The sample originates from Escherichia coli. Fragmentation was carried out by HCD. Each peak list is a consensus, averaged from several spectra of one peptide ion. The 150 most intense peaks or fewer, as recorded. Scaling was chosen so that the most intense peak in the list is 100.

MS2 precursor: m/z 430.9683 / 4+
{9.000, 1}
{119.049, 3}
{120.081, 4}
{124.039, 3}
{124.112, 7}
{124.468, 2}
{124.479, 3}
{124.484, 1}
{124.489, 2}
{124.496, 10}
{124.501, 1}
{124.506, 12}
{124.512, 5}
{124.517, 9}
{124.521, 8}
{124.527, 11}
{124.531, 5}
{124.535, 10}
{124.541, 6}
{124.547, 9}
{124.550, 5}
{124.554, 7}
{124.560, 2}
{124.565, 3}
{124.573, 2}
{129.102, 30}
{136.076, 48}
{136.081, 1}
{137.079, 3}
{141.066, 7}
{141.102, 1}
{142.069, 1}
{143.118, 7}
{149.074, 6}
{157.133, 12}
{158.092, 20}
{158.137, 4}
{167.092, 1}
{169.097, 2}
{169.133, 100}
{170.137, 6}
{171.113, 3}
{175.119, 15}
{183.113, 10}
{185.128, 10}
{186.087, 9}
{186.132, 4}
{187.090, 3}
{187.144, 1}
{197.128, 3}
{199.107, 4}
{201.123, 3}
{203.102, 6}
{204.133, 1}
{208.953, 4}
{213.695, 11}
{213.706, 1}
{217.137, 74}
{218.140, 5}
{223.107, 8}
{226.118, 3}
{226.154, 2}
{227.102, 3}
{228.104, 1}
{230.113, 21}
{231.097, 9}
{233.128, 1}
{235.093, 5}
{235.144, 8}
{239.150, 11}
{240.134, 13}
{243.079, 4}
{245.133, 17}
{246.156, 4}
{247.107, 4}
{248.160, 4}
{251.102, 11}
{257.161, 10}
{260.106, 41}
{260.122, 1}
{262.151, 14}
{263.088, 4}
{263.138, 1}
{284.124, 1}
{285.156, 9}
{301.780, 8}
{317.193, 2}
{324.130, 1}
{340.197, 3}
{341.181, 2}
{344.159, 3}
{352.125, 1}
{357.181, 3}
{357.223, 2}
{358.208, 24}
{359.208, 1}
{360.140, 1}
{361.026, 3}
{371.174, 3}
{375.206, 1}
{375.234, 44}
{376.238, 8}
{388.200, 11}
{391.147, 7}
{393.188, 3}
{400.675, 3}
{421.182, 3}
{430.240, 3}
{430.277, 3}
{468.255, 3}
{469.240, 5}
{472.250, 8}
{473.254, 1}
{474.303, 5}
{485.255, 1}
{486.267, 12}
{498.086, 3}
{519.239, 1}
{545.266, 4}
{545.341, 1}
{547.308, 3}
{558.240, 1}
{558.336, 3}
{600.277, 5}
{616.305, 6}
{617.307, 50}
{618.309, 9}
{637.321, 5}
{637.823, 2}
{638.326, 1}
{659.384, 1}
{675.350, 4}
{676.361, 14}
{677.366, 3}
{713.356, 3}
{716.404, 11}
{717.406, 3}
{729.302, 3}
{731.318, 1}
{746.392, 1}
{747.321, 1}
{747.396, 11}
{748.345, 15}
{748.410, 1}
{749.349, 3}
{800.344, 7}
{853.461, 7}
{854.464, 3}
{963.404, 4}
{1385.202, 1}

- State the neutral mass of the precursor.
  From (m/z − 1.00728) × 4 we get 1719.844 Da.

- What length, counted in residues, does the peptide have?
  Residues: 16.

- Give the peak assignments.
  y1: 175.119
y2: 262.151
y3: 375.234
y4: 474.303
y5: 545.341
y6: 659.384
y7: 716.404
y8: 853.461
y12^2: 637.321
b2: 186.087
b3: 285.156
b5: 545.266
y3-H2O: 357.223
y3-NH3: 358.208
a2: 158.092
a3: 257.161
internal PEG: 284.124
internal EGH: 324.130
internal PEGH: 421.182
internal PEGHH: 558.240
immonium Y: 136.076
immonium Y+i: 137.079
b2+i: 187.090
y3-NH3+i: 359.208
y3+i: 376.238
y12^2+i: 637.823
y12^2+2i: 638.326
y7+i: 717.406
y8+i: 854.464

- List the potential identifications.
  NAVYPEGHHGNAVLSR
Conf.: 0.99

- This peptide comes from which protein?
  Uncharacterized protein YbhP (ybhP, P0AAW1), residues 86 to 101.

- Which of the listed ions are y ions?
  y1, y2, y3, y4, y5, y6, y7, y8 and y12.

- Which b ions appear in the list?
  b2, b3 and b5.